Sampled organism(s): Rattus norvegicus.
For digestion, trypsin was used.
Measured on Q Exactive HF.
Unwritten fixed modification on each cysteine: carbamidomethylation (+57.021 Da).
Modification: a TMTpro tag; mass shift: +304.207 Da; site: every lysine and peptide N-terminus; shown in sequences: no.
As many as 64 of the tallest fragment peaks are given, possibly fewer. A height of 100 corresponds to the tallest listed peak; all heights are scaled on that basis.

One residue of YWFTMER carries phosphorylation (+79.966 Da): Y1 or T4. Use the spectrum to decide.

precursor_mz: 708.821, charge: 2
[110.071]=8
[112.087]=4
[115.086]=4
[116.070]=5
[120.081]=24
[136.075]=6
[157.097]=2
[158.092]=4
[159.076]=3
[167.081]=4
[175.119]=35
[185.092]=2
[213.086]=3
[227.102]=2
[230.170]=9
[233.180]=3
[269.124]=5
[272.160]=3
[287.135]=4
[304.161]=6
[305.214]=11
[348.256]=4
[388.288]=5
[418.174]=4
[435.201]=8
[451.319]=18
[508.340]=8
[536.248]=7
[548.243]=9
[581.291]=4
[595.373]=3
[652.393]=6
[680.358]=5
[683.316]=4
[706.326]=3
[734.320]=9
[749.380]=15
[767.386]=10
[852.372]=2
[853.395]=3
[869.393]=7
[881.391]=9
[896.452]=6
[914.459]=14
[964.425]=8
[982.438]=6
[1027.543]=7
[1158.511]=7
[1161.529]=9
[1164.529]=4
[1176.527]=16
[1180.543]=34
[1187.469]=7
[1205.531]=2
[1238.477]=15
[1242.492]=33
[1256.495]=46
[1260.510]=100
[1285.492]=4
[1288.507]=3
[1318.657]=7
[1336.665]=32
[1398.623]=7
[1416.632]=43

The site is Y1, that is, Y[Phospho]WFTMER. With the modification on Y1 there is a fit to b_1 at 548.243, b_2 at 734.320 and b_3 at 881.391; with it on T4 there is not.

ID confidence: very high, 99%
Marked peaks:
112.09,Imm-R-NH3
120.08,Imm-F
136.08,Imm-Y
158.09,y_1-NH3
175.12,y_1
287.14,y_2-NH3
304.16,y_2
305.21,cleaved tag
418.17,y_3-NH3
435.20,y_3
536.25,y_4
548.24,b_1
683.32,y_5
706.33,a_2
734.32,b_2
852.37,y_6-NH3
853.40,a_3
869.39,y_6
881.39,b_3
964.43,b_4-H2O
982.44,b_4
1416.63,precursor